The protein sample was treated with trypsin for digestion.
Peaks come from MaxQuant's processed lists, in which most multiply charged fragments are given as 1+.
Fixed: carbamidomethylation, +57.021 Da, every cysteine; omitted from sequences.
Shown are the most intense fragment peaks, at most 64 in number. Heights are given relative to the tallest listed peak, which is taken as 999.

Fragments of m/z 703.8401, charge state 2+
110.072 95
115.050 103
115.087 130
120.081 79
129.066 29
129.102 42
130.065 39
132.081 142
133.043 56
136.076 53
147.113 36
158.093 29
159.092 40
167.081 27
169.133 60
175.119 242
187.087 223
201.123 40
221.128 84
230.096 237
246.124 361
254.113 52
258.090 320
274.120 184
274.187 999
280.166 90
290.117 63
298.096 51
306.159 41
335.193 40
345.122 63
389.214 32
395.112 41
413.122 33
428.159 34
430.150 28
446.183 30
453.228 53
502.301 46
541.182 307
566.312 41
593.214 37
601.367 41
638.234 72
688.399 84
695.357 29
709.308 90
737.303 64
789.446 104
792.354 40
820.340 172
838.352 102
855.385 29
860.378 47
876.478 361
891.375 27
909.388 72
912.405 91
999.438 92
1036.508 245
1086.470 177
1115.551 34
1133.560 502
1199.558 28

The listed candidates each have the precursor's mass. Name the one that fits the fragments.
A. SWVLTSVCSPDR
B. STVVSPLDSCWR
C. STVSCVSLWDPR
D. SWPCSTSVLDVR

D (SWPCSTSVLDVR). Matched ions (b and y): 3 for A, 1 for B, 1 for C and 11 for D.

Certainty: very strong, 99%
Ion assignments: y(1) at 175.119; y(2) at 274.187; y(3) at 389.214; y(4) at 502.301; y(5) at 601.367; y(6) at 688.399; y(7) at 789.446; y(8) at 876.478; y(9) at 1036.508; y(10) at 1133.560; b(2) at 274.120; y(1)-NH3 at 158.093; y(10)-H2O at 1115.551; a(2) at 246.124; internal PC-CO at 230.096; internal PC at 258.090; internal PCS at 345.122; Imm-C(cam) at 133.043; Imm-W at 159.092